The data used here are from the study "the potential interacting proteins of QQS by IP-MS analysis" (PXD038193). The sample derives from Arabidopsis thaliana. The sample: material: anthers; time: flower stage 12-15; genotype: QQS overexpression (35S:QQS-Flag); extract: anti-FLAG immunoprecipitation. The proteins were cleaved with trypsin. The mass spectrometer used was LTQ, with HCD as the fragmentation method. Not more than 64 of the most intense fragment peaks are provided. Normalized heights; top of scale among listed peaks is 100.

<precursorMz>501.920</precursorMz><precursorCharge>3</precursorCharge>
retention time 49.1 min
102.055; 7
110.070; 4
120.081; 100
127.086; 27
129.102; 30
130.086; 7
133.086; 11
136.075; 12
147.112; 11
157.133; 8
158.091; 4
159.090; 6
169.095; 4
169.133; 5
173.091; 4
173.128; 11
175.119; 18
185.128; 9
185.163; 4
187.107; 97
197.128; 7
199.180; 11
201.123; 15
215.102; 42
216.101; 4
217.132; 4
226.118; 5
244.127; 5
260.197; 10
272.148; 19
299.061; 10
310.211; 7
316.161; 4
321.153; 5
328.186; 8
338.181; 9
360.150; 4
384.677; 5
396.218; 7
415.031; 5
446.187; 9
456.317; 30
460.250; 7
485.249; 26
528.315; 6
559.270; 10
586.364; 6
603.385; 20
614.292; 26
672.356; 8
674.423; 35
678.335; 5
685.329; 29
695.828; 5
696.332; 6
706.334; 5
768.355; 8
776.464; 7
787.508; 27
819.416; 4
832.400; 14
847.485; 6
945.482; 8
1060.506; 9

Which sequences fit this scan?
1. ISDKDLFAEFYR (confidence 0.99)

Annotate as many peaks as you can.
102.055 = imm E; 120.081 = imm F; 136.075 = imm Y; 158.091 = y(1)-NH3; 173.128 = a(2); 175.119 = y(1); 201.123 = b(2); 321.153 = y(2)-NH3; 338.181 = y(2); 446.187 = int SDKD; 485.249 = y(3); 559.270 = b(5); 614.292 = y(4); 672.356 = b(6); 685.329 = y(5); 695.828 = y(11) 2+; 696.332 = y(11) 2+ iso1; 819.416 = b(7); 832.400 = y(6); 945.482 = y(7); 1060.506 = y(8)

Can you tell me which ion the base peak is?
m/z 120.081 corresponds to imm F, i.e. the immonium ion of phenylalanine.

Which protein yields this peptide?
Cullin-1 (CUL1, Q94AH6), residues 423 to 434; the same sequence is also encoded elsewhere (other genes: 5).